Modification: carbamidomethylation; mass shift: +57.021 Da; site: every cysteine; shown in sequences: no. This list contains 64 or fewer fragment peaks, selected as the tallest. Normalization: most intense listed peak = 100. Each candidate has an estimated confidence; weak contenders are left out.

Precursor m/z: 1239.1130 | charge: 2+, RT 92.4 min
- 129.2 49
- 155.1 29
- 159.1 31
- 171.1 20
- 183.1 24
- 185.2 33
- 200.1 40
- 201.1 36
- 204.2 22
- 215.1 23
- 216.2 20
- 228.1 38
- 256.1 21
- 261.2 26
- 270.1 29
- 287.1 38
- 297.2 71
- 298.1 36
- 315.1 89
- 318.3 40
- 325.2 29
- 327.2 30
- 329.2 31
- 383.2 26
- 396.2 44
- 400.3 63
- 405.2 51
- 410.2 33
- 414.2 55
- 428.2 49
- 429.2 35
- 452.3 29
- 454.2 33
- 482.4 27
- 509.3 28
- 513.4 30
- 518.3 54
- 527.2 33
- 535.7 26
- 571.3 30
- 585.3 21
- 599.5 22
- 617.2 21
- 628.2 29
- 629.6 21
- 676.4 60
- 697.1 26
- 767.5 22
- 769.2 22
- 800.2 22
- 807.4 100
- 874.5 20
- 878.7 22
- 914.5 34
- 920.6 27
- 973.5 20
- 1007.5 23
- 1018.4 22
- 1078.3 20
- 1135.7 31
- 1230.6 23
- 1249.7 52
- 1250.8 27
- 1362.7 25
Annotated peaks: 129.2 -> y1-H2O; 183.1 -> b2-H2O; 204.2 -> y2; 261.2 -> y3; 318.3 -> y4; 329.2 -> b4; 400.3 -> a5; 405.2 -> y5; 410.2 -> b5-H2O; 428.2 -> b5; 509.3 -> b6-H2O; 518.3 -> y6; 527.2 -> b6; 676.4 -> y8; 807.4 -> y9; 920.6 -> y10; 1007.5 -> y11; 1135.7 -> y13; 1249.7 -> y15; 1250.8 -> y15 iso1; 1362.7 -> y16
Match: ISAGVVVDDGSDIGGGASIMGTLSGGGK
Assignment confidence: 0.99
Next best: nothing close
Modifications: none
Molecular formula: C102H173N29O40S
Precursor mass error: -0.0 ppm
Intensity explained: 39%
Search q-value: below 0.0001
Species: Mycolicibacterium smegmatis
Measured neutral mass: 2476.211 Da
Order not shown by the fragments: I1-G4, V7-D12, G16-A17, G21-T22, G27-K28

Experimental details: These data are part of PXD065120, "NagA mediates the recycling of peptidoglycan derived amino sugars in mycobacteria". Sample organism: Mycolicibacterium smegmatis. Recorded for this sample: material: whole cells; medium: Middlebrook 7H9; time: mid-exponential phase (OD600 0.8); genotype: nagA deletion mutant. The digest was prepared with trypsin. Tandem mass spectra were obtained on Orbitrap Fusion. Low-resolution MS/MS; allow 0.5 m/z on fragment masses.